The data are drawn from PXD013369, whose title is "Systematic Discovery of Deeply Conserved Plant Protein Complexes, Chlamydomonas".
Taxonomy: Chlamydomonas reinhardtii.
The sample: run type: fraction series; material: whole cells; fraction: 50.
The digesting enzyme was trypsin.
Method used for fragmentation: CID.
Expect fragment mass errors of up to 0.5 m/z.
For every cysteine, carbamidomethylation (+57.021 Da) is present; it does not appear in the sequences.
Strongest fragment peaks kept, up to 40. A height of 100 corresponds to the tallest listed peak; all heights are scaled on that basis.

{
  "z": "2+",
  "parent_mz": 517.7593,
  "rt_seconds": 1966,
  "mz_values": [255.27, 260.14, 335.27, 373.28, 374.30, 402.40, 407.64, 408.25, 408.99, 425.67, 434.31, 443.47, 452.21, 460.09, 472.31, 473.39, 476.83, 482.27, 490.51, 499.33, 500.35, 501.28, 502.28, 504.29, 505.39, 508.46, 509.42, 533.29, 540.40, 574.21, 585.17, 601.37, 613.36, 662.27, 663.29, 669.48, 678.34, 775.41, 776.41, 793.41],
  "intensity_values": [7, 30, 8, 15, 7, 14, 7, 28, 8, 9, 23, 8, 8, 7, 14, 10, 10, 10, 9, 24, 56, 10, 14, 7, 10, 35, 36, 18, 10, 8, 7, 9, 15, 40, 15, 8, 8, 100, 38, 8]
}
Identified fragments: 335.27 is y2 +CR, 434.31 is y3 +V, 533.29 is y4 +V, 662.27 is y5 +E, 775.41 is y6 +L, 452.21 is y7++ +Q, 260.14 is b2 +MQ, 373.28 is b3 +L, 502.28 is b4 +E, 601.37 is b5 +V, 508.46 is p-H2O++, 663.29 is y5 isotope, 776.41 is y6 isotope
ID: MQLEVVCR
Posterior probability: 99%
Monoisotopic mass: 1033.5049 Da
Precursor error: -0.8 ppm
Bond coverage: 6 of 7
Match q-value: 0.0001
Taxon: Chlamydomonas reinhardtii
Observed mass: 1033.504 Da
Order not fixed by the main ion series: C7-R8